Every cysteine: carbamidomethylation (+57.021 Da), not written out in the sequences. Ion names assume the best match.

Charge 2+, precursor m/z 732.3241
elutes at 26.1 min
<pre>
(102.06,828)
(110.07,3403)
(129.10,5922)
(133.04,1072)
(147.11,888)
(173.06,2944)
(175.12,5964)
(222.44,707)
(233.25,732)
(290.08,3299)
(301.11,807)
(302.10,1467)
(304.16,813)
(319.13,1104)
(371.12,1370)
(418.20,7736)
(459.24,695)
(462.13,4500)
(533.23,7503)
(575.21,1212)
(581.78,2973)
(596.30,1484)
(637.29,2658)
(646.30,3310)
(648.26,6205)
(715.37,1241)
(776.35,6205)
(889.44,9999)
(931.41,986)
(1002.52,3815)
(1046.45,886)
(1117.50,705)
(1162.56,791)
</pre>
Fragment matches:
* 175.12 = y1
* 304.16 = y2
* 418.20 = y3
* 533.23 = y4
* 648.26 = y5
* 776.35 = y6
* 889.44 = y7
* 1002.52 = y8
* 1162.56 = y9
* 581.78 = y9^2+
* 646.30 = y10^2+
* 173.06 = b2
* 302.10 = b3
* 462.13 = b4
* 575.21 = b5
* 931.41 = b8
* 1046.45 = b9
* 637.29 = y10-18^2+
* 290.08 = int. EC
* 102.06 = immonium E
* 133.04 = immonium C(cam)
ID: GDECILKDN[+0.9840]NER (98%)
Modified residues: deamidation on N9
Elemental formula: C57H94N18O25S
Theoretical neutral mass: 1462.6358 Da
Matched intensity: 80%
Bonds covered: 10 of 11
Neutral mass: 1462.634 Da
Order taken from the database: G1-D2

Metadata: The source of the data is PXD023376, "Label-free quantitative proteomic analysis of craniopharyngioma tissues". Taxon: Homo sapiens. Recorded for this sample: material: tumor tissue; clinical group: adamantinomatous craniopharyngioma. The protein sample was treated with trypsin for digestion. Instrument used: Q Exactive Plus. Fragmentation used: HCD.